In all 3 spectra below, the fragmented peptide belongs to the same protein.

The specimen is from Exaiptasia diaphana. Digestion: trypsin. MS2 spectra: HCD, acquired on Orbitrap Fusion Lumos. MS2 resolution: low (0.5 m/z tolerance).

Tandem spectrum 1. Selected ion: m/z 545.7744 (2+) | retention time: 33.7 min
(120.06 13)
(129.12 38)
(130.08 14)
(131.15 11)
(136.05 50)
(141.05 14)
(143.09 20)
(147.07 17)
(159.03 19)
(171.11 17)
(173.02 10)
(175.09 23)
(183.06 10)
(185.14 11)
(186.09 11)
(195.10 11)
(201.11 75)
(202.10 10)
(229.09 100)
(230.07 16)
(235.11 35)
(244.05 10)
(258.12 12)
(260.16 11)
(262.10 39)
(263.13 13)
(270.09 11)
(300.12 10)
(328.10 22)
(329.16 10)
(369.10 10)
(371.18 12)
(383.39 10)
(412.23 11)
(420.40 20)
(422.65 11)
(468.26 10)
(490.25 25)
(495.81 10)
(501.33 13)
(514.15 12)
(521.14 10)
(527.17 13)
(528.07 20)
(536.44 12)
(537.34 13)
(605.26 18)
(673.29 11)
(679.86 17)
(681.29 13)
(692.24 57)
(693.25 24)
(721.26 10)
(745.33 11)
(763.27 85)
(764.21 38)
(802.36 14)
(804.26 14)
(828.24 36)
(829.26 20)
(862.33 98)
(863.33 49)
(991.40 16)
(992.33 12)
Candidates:
1) VEVASDLDSR: 0.99
Fragment ions:
229.09 → b2+
862.33 → y8+
763.27 → y7+
201.11 → a2+
692.24 → y6+
863.33 → y8+ iso1
262.10 → y2+
764.21 → y7+ iso1
490.25 → y4+
693.25 → y6+ iso1
175.09 → y1+
328.10 → b3+
605.26 → y5+
991.40 → y9+
992.33 → y9+ iso1
371.18 → a4+
745.33 → y7-H2O+
468.26 → b5-H2O+
300.12 → a3+
244.05 → y2-H2O+

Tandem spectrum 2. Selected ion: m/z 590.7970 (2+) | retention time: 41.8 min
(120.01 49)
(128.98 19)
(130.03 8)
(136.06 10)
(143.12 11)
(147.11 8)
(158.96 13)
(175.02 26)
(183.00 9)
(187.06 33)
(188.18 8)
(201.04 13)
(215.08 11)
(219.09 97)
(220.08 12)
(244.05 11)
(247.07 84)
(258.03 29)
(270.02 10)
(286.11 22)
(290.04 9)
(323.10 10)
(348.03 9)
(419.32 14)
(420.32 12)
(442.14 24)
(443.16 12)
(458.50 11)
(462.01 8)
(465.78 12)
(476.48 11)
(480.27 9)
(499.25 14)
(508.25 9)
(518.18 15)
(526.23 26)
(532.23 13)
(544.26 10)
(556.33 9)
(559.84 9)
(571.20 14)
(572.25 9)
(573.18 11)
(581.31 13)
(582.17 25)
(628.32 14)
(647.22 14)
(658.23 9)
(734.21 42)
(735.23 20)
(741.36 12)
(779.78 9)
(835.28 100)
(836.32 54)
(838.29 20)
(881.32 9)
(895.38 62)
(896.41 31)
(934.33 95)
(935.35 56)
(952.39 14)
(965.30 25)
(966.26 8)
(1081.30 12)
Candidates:
1) VFVTSEVEDR: 0.99
Fragment ions:
835.28 → y7+
219.09 → a2+
934.33 → y8+
247.07 → b2+
935.35 → y8+ iso1
836.32 → y7+ iso1
120.01 → immonium F
734.21 → y6+
175.02 → y1+
735.23 → y6+ iso1
518.18 → y4+
647.22 → y5+
1081.30 → y9+
290.04 → y2+

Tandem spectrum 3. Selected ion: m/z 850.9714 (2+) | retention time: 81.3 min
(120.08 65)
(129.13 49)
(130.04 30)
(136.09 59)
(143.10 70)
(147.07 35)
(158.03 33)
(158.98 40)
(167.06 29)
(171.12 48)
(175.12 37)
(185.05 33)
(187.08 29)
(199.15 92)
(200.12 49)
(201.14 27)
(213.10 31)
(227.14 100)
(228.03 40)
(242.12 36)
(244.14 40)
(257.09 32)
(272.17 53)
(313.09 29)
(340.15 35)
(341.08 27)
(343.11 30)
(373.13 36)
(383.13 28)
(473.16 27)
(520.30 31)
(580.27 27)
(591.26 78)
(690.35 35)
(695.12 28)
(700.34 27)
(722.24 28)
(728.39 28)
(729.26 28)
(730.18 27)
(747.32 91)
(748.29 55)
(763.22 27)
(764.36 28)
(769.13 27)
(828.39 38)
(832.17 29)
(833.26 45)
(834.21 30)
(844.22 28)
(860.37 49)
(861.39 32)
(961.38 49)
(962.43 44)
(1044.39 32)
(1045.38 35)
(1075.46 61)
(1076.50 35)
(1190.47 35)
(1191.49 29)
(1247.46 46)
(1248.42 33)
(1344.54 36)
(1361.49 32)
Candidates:
1) LLLNGDNTLGVAFTPR: 0.99
Fragment ions:
227.14 → b2+
199.15 → a2+
747.32 → y7+
591.26 → y5+
120.08 → immonium F
1075.46 → y10+
748.29 → y7+ iso1
272.17 → y2+
860.37 → y8+
961.38 → y9+
1247.46 → y12+
175.12 → y1+
373.13 → y3+
340.15 → b3+
1076.50 → y10+ iso1
1190.47 → y11+
690.35 → y6+
1248.42 → y12+ iso1
1361.49 → y13+
861.39 → y8+ iso1
520.30 → y4+
1191.49 → y11+ iso1
722.24 → b7-H2O+

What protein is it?
Calponin-homology (CH) domain-containing protein (A0A913WYH0).